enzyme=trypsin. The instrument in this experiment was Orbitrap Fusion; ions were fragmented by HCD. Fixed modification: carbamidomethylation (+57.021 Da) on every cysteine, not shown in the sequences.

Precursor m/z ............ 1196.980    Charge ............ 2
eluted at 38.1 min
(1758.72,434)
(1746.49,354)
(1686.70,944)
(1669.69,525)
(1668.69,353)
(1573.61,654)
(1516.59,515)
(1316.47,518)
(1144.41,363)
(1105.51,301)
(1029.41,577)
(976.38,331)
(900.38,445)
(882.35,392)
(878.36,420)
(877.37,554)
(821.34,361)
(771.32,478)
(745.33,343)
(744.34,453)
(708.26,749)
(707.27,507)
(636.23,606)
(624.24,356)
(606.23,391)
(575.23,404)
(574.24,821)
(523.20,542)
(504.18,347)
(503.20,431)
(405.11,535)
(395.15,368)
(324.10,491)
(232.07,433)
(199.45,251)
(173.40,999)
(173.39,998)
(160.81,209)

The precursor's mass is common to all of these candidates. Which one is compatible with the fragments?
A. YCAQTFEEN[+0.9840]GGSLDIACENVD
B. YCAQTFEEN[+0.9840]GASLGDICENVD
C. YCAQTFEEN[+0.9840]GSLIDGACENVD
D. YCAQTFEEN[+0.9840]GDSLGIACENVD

Option D: YCAQTFEEN[+0.9840]GDSLGIACENVD. Tally of matched b and y ions: 11 for A, 8 for B, 10 for C and 14 for D.

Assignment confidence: fairly confident, 95%
What each peak is: y(5) 636.23, y(6) 707.27, y(8) 877.37, b(2) 324.10, b(3) 395.15, b(4) 523.20, b(5) 624.24, b(6) 771.32, b(8) 1029.41, b(9) 1144.41, b(11) 1316.47, b(13) 1516.59, b(14) 1573.61, b(15) 1686.70, b(5)-H2O 606.23, b(7)-H2O 882.35, b(15)-H2O 1668.69, b(15)-NH3 1669.69, CA internal 232.07